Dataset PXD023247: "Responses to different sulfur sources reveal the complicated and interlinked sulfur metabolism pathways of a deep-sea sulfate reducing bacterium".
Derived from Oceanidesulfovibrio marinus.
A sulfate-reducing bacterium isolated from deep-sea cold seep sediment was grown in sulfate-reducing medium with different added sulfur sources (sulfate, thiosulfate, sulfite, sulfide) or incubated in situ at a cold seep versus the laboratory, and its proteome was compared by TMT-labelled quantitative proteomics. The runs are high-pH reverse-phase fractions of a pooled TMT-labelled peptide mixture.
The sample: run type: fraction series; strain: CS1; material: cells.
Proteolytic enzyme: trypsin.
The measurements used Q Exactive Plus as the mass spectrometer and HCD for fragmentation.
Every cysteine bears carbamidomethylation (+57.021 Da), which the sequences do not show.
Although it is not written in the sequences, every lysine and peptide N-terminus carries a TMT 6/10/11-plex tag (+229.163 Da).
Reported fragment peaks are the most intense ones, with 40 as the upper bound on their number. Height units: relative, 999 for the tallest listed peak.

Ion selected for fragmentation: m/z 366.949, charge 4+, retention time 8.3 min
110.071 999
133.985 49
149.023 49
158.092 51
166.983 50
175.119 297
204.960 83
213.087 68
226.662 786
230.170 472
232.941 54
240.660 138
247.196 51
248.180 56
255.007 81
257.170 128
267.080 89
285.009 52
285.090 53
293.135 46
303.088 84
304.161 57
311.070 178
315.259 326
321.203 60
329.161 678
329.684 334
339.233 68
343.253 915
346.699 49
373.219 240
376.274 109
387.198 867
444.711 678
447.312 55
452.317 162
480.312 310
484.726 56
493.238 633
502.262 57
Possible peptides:
#1 LHPDDREPTR, probability 99%
Formula: C59[13C]4H102N19[15N]O20
Calculated monoisotopic mass: 1463.7684 Da
Intensity explained: 77%
Bonds covered: 8 of 9
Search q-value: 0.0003
Measured neutral mass: 1463.767 Da
Order not fixed by the main ion series: P8-T9
Peak identities:
110.071 999 immonium H
133.985 49 ?
149.023 49 ?
158.092 51 y1-NH3
166.983 50 ?
175.119 297 y1
204.960 83 ?
213.087 68 internal PD
226.662 786 ?
230.170 472 intact tag
232.941 54 ?
240.660 138 b2²⁺
247.196 51 ?
248.180 56 ?
255.007 81 ?
257.170 128 ?
267.080 89 ?
285.009 52 ?
285.090 53 ?
293.135 46 ?
303.088 84 ?
304.161 57 ?
311.070 178 ?
315.259 326 a1
321.203 60 ?
329.161 678 y8³⁺
329.684 334 y5²⁺
339.233 68 ?
343.253 915 b1
346.699 49 b4²⁺
373.219 240 y3
376.274 109 ?
387.198 867 y6²⁺
444.711 678 y7²⁺
447.312 55 ?
452.317 162 a2
480.312 310 b2
484.726 56 y8-NH3²⁺
493.238 633 y8²⁺
502.262 57 y4